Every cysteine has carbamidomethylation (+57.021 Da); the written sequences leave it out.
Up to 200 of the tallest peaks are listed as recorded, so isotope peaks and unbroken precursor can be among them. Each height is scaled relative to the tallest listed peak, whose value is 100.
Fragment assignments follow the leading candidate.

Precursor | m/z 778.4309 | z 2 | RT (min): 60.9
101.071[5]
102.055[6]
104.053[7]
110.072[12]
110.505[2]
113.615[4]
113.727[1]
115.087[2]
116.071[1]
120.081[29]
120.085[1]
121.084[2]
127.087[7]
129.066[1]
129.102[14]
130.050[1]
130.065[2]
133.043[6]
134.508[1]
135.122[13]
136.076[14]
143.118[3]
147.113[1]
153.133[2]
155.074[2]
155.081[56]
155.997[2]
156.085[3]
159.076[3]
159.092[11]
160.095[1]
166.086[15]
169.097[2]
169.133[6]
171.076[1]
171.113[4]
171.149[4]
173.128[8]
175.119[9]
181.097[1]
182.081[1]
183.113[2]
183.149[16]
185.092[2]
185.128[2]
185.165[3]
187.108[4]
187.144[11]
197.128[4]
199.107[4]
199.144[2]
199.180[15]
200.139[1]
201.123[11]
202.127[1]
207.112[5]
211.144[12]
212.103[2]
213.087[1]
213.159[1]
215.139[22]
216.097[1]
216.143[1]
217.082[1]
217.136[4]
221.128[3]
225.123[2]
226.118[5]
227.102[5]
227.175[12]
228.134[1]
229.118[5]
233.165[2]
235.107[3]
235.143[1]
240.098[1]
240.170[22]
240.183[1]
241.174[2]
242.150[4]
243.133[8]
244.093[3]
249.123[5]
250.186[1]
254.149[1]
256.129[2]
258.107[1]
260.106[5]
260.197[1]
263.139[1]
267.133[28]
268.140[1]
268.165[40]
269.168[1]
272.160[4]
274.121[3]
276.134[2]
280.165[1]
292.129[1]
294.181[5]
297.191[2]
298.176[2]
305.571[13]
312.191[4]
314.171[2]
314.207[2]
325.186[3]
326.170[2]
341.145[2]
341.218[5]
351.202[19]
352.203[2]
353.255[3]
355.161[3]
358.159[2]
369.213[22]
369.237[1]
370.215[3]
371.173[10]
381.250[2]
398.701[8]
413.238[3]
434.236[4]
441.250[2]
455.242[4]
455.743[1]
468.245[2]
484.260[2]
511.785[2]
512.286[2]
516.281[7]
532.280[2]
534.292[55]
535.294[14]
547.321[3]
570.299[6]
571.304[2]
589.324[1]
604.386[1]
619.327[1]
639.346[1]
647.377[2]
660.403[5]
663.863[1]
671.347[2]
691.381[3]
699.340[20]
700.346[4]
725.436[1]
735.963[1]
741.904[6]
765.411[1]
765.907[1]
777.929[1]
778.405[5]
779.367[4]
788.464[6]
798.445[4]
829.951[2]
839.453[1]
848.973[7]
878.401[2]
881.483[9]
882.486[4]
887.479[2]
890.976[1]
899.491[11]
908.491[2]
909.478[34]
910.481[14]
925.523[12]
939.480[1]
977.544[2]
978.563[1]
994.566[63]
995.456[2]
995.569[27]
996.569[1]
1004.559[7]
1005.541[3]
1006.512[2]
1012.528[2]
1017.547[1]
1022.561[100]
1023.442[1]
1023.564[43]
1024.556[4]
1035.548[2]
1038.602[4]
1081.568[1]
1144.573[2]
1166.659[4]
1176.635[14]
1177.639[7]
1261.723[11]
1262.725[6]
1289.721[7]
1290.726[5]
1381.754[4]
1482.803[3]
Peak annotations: 1022.561 (b9) | 994.566 (a9) | 534.292 (y5) | 1023.564 (b9 M+1) | 268.165 (int LPG) | 909.478 (b8) | 120.081 (imm F) | 267.133 (y2) | 995.569 (a9 M+1) | 369.213 (int PGIT) | 699.340 (b6) | 166.086 (y1) | 1176.635 (b11) | 910.481 (b8 M+1) | 535.294 (y5 M+1) | 1261.723 (a12) | 881.483 (a8) | 398.701 (b7^2) | 1177.639 (b11 M+1) | 1004.559 (b9-H2O) | 1289.721 (b12) | 516.281 (y5-H2O) | 1262.725 (a12 M+1) | 570.299 (b5) | 102.055 (imm E) | 249.123 (y2-H2O) | 101.071 (imm Q) | 1290.726 (b12 M+1) | 882.486 (a8 M+1) | 455.242 (b8^2) | 272.160 (int GIT) | 700.346 (b6 M+1) | 1005.541 (b9-NH3) | 370.215 (int PGIT M+1) | 671.347 (a6) | 512.286 (b9^2 M+1) | 571.304 (b5 M+1) | 381.250 (int LLPG) | 647.377 (y6) | 511.785 (b9^2) | 121.084 (imm F M+1) | 358.159 (int VEE) | 269.168 (int LPG M+1) | 455.743 (b8^2 M+1) | 254.149 (int GIT-H2O) | 996.569 (a9 M+2) | 268.140 (b2-NH3)
Assignment: RQGVEEPLLPGITF
Conf.: 0.99
Error: +4.3 ppm | Explained intensity: 50% | Backbone bonds with an ion: 8 of 13 | Protein match: Phosphate-regulating neutral endopeptidase PHEX (Phex, P70669) | Termini: one end was not made by the enzyme

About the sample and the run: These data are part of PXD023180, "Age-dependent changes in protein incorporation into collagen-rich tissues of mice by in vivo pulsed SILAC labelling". The analysed material came from Mus musculus. Recorded for this sample: treatment: pulsed SILAC heavy lysine diet. Enzymatic digestion was performed using trypsin. Fragmentation | HCD.